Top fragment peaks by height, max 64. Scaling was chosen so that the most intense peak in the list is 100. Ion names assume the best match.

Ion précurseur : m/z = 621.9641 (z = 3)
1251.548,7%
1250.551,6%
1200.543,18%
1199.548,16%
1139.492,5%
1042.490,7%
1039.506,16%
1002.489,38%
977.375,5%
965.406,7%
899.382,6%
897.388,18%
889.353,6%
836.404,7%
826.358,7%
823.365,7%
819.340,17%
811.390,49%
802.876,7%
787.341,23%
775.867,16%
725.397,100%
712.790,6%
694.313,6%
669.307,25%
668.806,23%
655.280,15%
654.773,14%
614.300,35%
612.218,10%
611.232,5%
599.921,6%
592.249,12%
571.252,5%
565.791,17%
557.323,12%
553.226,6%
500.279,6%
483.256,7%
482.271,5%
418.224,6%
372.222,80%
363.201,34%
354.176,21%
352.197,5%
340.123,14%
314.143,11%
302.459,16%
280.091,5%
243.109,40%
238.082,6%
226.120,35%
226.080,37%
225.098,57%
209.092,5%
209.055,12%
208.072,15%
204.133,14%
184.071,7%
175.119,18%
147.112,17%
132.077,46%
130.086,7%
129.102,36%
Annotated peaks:
y1: 147.112
y3: 372.222
y4: 500.279
y6: 725.397
y6^2+: 363.201
y9: 1039.506
y10: 1199.548
y11^2+: 668.806
y13^2+: 775.867
y14^2+: 811.390
b2: 243.109
b3: 314.143
b10: 1139.492
y1-18: 129.102
y1-17: 130.086
y4-18: 482.271
y4-17: 483.256
y14-17^2+: 802.876
b2-18: 225.098
b2-17: 226.080
internal-QP: 226.120
internal-TIH: 352.197
internal-QPQ: 354.176
y11^2+ iso1: 669.307
y10 iso1: 1200.543
Top candidate: NQATIHC(+57.02)GEQPQQPQK (prob. 99%)
PTMs: carbamidomethylation on C7 | Calculated mass: 1862.8693 Da | Mass error: +0.6 ppm | Matched intensity: 59% | Cleavages seen: 9 of 15 | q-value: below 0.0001

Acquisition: Taxonomy: Nasonia vitripennis. Peptides were produced with trypsin as the protease. MS/MS acquired on Q Exactive HF.